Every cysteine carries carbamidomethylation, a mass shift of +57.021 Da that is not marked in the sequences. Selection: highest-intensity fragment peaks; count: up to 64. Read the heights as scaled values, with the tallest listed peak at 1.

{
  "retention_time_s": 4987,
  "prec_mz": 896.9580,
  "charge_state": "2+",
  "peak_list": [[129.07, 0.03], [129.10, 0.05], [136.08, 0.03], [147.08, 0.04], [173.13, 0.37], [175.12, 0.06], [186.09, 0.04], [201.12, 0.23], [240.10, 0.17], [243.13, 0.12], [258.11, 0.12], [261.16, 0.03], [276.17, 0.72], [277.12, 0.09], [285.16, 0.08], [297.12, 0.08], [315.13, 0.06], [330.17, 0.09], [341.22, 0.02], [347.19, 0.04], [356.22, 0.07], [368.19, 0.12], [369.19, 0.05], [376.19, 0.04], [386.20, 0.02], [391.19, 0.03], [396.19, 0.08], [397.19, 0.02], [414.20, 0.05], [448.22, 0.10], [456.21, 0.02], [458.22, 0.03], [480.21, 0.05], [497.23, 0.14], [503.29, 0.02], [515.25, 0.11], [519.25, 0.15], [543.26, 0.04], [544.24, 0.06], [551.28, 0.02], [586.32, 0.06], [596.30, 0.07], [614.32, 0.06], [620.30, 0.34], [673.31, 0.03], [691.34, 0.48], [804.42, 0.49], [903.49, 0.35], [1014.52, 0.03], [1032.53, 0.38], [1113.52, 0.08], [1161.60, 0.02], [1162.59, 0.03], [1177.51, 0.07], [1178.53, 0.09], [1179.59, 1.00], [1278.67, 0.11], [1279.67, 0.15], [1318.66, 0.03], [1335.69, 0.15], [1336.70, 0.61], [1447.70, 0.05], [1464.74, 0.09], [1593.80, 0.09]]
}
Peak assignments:
y1 +R: 175.12
y2 +T: 276.17
y3 +D: 391.19
y4 +G: 448.22
y5 +A: 519.25
y6 +T: 620.30
y7 +A: 691.34
y8 +L: 804.42
y9 +V: 903.49
y10 +E: 1032.53
y11 +F: 1179.59
y12 +V: 1278.67
y13 +G: 1335.69
b2 +SI: 201.12
b3 +E: 330.17
b4 +Q: 458.22
b5 +G: 515.25
b6 +V: 614.32
y10-18: 1014.52
y11-18: 1161.60
y13-17: 1318.66
b5-18: 497.23
b6-18: 596.30
a2: 173.13
a6: 586.32
int(AG): 129.07
int(QG): 186.09
int(EQ-18): 240.10
int(IE): 243.13
int(EQ): 258.11
int(FE): 277.12
int(QGV): 285.16
int(EQG-18): 297.12
int(EQG): 315.13
int(VFE): 376.19
int(EQGV): 414.20
y12 13C: 1279.67
Rank 1: SIEQGVFEVLATAGDTR, almost certain
PTMs: none
Molecular formula: C77H125N21O28
Share of listed intensity explained: 78%
Cleavages seen: 15 of 16
Protein's organism: Sordaria macrospora
Observed mass: 1791.901 Da

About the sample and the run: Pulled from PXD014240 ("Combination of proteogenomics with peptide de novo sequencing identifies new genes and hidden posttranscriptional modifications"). The sample was sourced from Sordaria macrospora. Conditions of this sample: strain: R19027 (wild type); genotype: wild type; genome: PRJNA391581; material: mycelium; time: 7 days; medium: BMM liquid medium; method: trypsin digestion, pH 8. Protein digestion was performed with trypsin.